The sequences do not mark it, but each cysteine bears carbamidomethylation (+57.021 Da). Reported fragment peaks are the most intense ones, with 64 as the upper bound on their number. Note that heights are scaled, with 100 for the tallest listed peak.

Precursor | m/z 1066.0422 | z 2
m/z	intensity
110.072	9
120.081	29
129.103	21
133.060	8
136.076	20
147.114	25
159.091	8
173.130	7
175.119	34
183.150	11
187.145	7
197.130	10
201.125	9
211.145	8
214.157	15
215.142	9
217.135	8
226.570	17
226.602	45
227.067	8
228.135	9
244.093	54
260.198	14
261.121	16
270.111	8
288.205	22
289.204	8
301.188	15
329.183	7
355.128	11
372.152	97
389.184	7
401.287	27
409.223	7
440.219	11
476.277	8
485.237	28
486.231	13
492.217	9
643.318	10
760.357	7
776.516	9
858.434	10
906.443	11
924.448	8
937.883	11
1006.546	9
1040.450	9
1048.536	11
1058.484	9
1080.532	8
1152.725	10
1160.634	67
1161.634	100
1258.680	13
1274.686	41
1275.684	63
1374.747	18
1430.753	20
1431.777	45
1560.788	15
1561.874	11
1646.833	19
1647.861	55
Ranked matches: {"DQQISEGVNPGDDVYIILR": "99%"}
Mods: none; Chemical formula: C92H147N25O33; Calculated monoisotopic mass: 2130.0593 Da; Precursor mass error: +4.9 ppm; Intensity explained: 43%; Backbone bonds with an ion: 11 of 18; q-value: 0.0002; Observed mass: 2130.070 Da; Stretches of unproven order: D1-Q2, S5-E6, G7-V8, P10-G11, V14-I16
Assignments: b3 = 372.152, y10 = 1160.634, y11 isotope = 1275.684, b2 = 244.093, y11 = 1274.686, y1 = 175.119, b4 = 485.237, y3 = 401.287, y2 = 288.205, immonium Y = 136.076, y13 = 1430.753, y15 = 1646.833, b3-NH3 = 355.128, y6 = 776.516, y8 = 1006.546, b2-NH3 = 227.067, PGD internal = 270.111, QIS internal = 329.183

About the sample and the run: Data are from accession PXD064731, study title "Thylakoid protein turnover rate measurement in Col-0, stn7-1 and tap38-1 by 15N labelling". Origin (species): Arabidopsis thaliana. Sample conditions: strain: Col-0; genotype: wild type; treatment: 15N metabolic labelling. Digestion: trypsin. The instrument in this experiment was Orbitrap Exploris 240; ions were fragmented by HCD.